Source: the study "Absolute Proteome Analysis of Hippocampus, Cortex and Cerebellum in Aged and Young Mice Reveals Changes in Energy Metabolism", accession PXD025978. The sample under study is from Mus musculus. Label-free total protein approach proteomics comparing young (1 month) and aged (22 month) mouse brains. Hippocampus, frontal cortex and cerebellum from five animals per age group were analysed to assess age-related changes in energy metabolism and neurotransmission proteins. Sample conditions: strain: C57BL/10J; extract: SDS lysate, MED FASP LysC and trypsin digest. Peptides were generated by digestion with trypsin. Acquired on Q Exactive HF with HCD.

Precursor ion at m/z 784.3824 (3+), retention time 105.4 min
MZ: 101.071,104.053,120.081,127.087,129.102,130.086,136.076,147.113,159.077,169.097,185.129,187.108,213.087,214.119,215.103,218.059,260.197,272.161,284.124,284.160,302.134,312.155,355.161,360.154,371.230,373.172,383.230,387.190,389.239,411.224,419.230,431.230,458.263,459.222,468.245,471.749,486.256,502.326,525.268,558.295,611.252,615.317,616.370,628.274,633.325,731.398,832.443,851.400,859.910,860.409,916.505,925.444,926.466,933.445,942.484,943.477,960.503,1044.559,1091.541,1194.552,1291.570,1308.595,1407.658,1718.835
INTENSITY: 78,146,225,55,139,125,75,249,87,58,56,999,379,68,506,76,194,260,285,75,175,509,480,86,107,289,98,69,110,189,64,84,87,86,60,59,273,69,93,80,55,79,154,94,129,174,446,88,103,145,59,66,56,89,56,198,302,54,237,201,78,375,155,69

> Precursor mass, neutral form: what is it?
The calculation (m/z − 1.00728) × 3 returns 2350.125 Da.

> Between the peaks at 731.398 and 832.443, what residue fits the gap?
For a gap of 101.045, the match is threonine (T), with residue mass 101.048.

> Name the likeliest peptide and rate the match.
DVSALFPDVVNCMQTDNLELK, probability 99%

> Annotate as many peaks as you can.
a2 = 187.108; internal-PDV = 312.155; b2 = 215.103; b4-H2O = 355.161; y7 = 832.443; internal-PD = 213.087; y11 = 1308.595; y8 = 960.503; b4 = 373.172; b3-H2O = 284.124; b5 = 486.256; internal-SAL = 272.161; y1 = 147.113; y9 = 1091.541; imm(F) = 120.081; y10 = 1194.552; y8-NH3 = 943.477; y2 = 260.197; internal-PDVV = 411.224; b3 = 302.134; y6 = 731.398; y12 = 1407.658; y5 = 616.370; imm(M) = 104.053; y15++ isotope = 860.409; y1-H2O = 129.102; b6 = 633.325; y1-NH3 = 130.086; y3 = 389.239; y3-H2O = 371.230; y15++ = 859.910; internal-PDVVNC = 628.274; internal-PDVVN = 525.268; y16++ = 933.445; y15-NH3++ = 851.400; internal-SA = 159.077; a5 = 458.263; internal-FPDV = 459.222; internal-FPD = 360.154; b6-H2O = 615.317; y11-NH3 = 1291.570; imm(Q) = 101.071; internal-NC = 218.059; y4 = 502.326; internal-VN = 214.119; internal-SALF = 419.230; b5-H2O = 468.245; y8-H2O++ = 471.749; b9-H2O = 926.466; internal-AL = 185.129; y8-H2O = 942.484

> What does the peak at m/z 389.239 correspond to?
m/z 389.239 corresponds to y3, i.e. the last 3 residues (ELK), charge 1+.

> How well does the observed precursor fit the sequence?
The calculated m/z is 784.3801, so the error is +2.9 ppm.

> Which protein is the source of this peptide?
AP-1 complex subunit beta-1 (Ap1b1, O35643), residues 46 to 66.

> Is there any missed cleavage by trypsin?
Missed cleavages: none.